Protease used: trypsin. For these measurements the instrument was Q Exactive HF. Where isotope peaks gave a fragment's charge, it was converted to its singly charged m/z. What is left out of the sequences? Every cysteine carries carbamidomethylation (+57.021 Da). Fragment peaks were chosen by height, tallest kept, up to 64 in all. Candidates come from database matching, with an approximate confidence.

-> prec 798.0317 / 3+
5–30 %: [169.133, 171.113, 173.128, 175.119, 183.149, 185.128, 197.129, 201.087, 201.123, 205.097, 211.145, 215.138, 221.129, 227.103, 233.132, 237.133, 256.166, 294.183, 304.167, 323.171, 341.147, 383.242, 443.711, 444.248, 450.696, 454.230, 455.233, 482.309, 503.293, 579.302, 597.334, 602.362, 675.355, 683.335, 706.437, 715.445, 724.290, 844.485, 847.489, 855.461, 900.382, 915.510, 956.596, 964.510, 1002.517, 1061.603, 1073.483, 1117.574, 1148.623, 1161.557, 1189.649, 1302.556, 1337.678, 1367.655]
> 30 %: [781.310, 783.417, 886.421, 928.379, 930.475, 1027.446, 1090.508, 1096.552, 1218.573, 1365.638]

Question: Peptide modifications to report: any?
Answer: No, there is none to report.

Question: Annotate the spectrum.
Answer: 205.097 = int. GF; 237.133 = int. VH; 304.167 = int. VGF; 383.242 = y3+; 482.309 = y4+; 597.334 = y5+; 724.290 = b7+; 781.310 = b8+; 783.417 = y6+; 900.382 = a9+; 928.379 = b9+; 930.475 = y7+; 1027.446 = b10+; 1073.483 = y8-NH3+; 1090.508 = y8+; 1161.557 = y9+; 1218.573 = y10+; 1365.638 = y11+

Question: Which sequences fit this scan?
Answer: ADHADDVGFVFGACFWDVHVK
Match confidence: almost certain, 99%

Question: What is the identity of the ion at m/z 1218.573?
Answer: m/z 1218.573 is identified as y10+, representing the last 10 residues (GACFWDVHVK), charge 1+.

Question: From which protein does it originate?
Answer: Carboxylic ester hydrolase (ces2a, Q08BF1), residues 455 to 475.